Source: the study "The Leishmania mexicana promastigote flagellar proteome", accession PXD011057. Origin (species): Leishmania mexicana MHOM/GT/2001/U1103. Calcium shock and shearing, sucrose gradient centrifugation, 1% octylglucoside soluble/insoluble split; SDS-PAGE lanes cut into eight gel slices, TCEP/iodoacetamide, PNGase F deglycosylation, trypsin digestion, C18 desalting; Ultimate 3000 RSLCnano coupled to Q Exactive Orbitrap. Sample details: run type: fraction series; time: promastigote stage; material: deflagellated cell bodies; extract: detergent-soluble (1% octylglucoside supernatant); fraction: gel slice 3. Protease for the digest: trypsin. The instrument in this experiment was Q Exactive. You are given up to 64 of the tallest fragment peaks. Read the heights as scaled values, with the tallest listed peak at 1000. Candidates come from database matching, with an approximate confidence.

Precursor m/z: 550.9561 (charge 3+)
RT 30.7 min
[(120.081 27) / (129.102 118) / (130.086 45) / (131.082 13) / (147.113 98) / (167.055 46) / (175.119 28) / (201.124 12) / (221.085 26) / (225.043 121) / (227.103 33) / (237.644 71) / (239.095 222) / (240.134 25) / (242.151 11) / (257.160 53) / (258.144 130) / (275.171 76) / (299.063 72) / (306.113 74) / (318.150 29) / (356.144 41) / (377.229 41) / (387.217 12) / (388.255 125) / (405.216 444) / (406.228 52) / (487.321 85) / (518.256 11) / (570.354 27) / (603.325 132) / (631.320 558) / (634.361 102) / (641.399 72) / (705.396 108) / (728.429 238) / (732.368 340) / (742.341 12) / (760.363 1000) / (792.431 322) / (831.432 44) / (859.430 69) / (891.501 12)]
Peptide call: RFTPEEVSAM(ox)VLQK (very high, 99%)
Chemical formula: C72H119N19O23S; Calculated mass: 1649.8447 Da; Share of listed intensity explained: 77%; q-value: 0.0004; Measured neutral mass: 1649.846 Da; Residues whose order the peaks leave open: R1-E5
Fragment ions:
[(120.081 27) Imm-F / (129.102 118) y1-H2O+ / (130.086 45) y1-NH3+ / (131.082 13) ? / (147.113 98) y1+ / (167.055 46) ? / (175.119 28) ? / (201.124 12) ? / (221.085 26) ? / (225.043 121) ? / (227.103 33) int PE / (237.644 71) ? / (239.095 222) ? / (240.134 25) ? / (242.151 11) int LQ / (257.160 53) y2-H2O+ / (258.144 130) y2-NH3+ / (275.171 76) y2+ / (299.063 72) ? / (306.113 74) int SAM(ox) / (318.150 29) int AM(ox)V / (356.144 41) int PEE / (377.229 41) a3+ / (387.217 12) b3-H2O+ / (388.255 125) y3+ / (405.216 444) ? / (406.228 52) ? / (487.321 85) y4+ / (518.256 11) ? / (570.354 27) ? / (603.325 132) a5+ / (631.320 558) b5+ / (634.361 102) y5+ / (641.399 72) y6-CH4SO+ / (705.396 108) y6+ / (728.429 238) y7-CH4SO+ / (732.368 340) a6+ / (742.341 12) ? / (760.363 1000) b6+ / (792.431 322) y7+ / (831.432 44) a7+ / (859.430 69) b7+ / (891.501 12) y8+]